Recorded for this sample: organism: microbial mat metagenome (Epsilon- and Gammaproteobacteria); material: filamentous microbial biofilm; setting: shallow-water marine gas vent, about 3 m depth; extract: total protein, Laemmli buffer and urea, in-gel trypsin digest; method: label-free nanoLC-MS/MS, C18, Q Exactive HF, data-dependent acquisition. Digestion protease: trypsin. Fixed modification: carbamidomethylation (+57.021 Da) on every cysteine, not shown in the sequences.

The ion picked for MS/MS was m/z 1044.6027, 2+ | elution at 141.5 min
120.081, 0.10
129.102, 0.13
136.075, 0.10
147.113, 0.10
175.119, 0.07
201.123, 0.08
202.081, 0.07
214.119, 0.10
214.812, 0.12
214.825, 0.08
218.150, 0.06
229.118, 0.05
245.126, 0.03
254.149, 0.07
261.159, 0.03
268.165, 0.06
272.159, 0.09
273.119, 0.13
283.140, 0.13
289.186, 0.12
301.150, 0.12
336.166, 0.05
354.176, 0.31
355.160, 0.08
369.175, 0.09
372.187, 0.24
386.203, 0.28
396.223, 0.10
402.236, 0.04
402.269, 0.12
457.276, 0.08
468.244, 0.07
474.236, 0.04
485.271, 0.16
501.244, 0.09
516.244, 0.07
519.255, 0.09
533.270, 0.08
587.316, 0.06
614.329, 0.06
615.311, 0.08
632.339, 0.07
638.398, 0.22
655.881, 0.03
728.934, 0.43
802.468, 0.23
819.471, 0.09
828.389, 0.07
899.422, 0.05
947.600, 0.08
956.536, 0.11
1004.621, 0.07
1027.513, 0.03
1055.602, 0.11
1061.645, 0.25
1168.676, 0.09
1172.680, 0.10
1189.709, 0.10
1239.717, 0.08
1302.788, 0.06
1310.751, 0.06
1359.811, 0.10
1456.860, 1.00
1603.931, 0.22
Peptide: VNSAIFPGLQGGPLVHVIAAK, 98%
PTMs: none | Elemental formula: C97H158N26O25 | Monoisotopic mass: 2087.1891 Da | Intensity explained: 76% | Bonds covered: 16 of 20 | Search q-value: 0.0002 | Residues whose order the peaks leave open: V1-N2, P13-V15, H16-V17
Fragment assignments:
147.113	y1
218.150	y2
289.186	y3
402.269	y4
638.398	y6
947.600	y9
1004.621	y10
1061.645	y11
1189.709	y12
1302.788	y13
1359.811	y14
1456.860	y15
728.934	y15 2+
1603.931	y16
802.468	y16 2+
214.119	b2
301.150	b3
372.187	b4
485.271	b5
632.339	b6
129.102	y1-H2O
201.123	y2-NH3
272.159	y3-NH3
1172.680	y12-NH3
283.140	b3-H2O
354.176	b4-H2O
355.160	b4-NH3
468.244	b5-NH3
614.329	b6-H2O
615.311	b6-NH3
457.276	a5
202.081	internal NS
245.126	internal FP
261.159	internal IF
268.165	internal PGL
273.119	internal NSA
386.203	internal NSAI
396.223	internal PGLQ
120.081	imm F